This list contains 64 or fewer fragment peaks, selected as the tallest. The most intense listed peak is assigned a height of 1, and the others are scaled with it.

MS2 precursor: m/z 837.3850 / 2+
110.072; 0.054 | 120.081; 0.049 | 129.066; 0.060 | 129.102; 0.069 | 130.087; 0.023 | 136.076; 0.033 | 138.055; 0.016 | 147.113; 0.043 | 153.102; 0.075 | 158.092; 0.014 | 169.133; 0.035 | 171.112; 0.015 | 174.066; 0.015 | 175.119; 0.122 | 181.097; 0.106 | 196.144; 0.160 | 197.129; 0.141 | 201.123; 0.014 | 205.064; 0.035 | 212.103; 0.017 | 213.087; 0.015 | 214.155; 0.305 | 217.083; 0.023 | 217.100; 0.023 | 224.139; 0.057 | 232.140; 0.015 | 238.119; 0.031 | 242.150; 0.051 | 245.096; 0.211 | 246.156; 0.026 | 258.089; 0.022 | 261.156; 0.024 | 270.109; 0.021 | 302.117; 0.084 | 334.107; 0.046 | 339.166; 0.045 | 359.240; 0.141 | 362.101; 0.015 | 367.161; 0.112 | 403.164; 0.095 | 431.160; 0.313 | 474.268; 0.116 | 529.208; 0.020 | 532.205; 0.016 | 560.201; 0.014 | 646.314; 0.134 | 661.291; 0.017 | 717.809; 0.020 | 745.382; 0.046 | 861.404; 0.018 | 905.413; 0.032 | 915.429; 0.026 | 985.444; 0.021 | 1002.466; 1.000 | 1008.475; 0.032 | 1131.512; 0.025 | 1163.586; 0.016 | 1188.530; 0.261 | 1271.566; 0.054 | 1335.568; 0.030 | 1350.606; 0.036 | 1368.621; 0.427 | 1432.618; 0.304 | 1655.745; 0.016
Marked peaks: 175.119 = y1 | 246.156 = y2 | 359.240 = y3 | 474.268 = y4 | 646.314 = y6 | 745.382 = y7 | 905.413 = y8 | 1002.466 = y9 | 1131.512 = y10 | 1188.530 = y11 | 1335.568 = y12 | 1432.618 = y13 | 242.150 = b2 | 158.092 = y1-NH3 | 985.444 = y9-NH3 | 1271.566 = y12-CH4SO | 1368.621 = y13-CH4SO | 224.139 = b2-H2O | 214.155 = a2 | 205.064 = int(M[Oxidation]G) | 217.100 = int(PM[Oxidation]-CO) | 245.096 = int(PM[Oxidation]) | 258.089 = int(PC[Carbamidomethyl]) | 302.117 = int(PM[Oxidation]G) | 334.107 = int(M[Oxidation]GE) | 431.160 = int(PM[Oxidation]GE) | 529.208 = int(PC[Carbamidomethyl]VGD)
Sequence: QIPM[Oxidation]GEPC[Carbamidomethyl]VGDDIAR
Reliability: 99%
Could also be: none found
Mods: oxidation on M4 and carbamidomethylation on C8
Calculated monoisotopic mass: 1672.7549 Da
Error: +0.3 ppm
Share of listed intensity explained: 72%
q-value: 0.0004
Order taken from the database: Q1-I2, G10-D11

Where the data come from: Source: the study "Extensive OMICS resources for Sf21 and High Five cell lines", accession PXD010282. Species listed for the study: Spodoptera frugiperda and Trichoplusia ni. Experimental condition: strain: Sf21; material: cells; extract: tryptic peptides, high pH reversed-phase prefractionated; method: MaxQuant Andromeda peak list, HCD FTMS. Digestion enzyme: trypsin. Fragment peaks have been charge-reduced to 1+ wherever their charge could be determined.